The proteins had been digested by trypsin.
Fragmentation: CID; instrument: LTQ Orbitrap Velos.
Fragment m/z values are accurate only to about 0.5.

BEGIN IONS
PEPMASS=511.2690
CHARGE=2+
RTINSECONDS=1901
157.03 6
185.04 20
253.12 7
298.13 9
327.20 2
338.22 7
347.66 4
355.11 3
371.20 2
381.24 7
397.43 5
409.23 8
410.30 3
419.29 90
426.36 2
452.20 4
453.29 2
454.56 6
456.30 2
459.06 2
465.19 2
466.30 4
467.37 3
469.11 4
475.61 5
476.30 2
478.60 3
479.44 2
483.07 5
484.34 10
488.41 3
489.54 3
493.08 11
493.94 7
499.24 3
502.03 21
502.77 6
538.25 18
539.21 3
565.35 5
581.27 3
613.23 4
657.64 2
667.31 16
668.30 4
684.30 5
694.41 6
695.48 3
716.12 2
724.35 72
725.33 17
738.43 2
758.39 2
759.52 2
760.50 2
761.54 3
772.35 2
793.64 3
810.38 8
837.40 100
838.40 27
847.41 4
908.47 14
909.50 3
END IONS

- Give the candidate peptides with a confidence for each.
  IALGEEAYR - almost certain

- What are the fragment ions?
  338.22 = y2, 409.23 = y3, 538.25 = y4, 667.31 = y5, 724.35 = y6, 837.40 = y7, 419.29 = y7++, 908.47 = y8, 185.04 = b2, 298.13 = b3, 484.34 = b5, 613.23 = b6, 684.30 = b7, 847.41 = b8, 466.30 = b5-H2O, 456.30 = a5, 502.03 = precursor-H2O++, 410.30 = y3 isotope, 539.21 = y4 isotope, 668.30 = y5 isotope, 725.33 = y6 isotope, 838.40 = y7 isotope, 909.50 = y8 isotope

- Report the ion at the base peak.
  The signal at m/z 837.40 is annotated y7: the last 7 residues (LGEEAYR), charge 1+.